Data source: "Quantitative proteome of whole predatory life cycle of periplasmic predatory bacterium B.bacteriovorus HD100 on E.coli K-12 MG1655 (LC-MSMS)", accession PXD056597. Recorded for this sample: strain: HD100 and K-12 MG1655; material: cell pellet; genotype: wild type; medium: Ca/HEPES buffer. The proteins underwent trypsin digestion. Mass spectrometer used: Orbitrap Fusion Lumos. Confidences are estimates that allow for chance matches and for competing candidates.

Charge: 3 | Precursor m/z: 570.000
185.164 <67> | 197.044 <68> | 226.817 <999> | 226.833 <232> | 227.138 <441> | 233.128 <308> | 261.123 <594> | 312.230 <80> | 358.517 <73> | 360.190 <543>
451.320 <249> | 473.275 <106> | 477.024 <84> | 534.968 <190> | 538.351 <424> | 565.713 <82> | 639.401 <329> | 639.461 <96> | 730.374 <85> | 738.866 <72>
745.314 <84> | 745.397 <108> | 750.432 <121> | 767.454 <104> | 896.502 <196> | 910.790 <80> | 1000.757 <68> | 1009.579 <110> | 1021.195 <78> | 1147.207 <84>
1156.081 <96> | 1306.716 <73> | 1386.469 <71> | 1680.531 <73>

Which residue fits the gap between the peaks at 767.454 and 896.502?
Delta = 129.048; match: glutamate (E) (residue mass 129.043).

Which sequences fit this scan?
[+42.0106]-ALIPYVIEQTSK[+304.2071]
Est. probability: 0.99
Next best: nothing close

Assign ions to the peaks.
360.19 int PYV | 227.14 b2 | 538.35 y2 | 639.40 y3 | 451.32 y1 | 896.50 y5 | 750.43 y4-NH3 | 1009.58 y6 | 473.28 int IPYV | 767.45 y4 | 730.37 int PYVIEQ | 312.23 a3

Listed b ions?
b2.

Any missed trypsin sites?
It has none.

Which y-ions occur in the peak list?
y1, y2, y3, y4, y5 and y6.

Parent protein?
ATP-dependent Clp protease proteolytic subunit (clpP, Q6MH11), residues 13 to 24.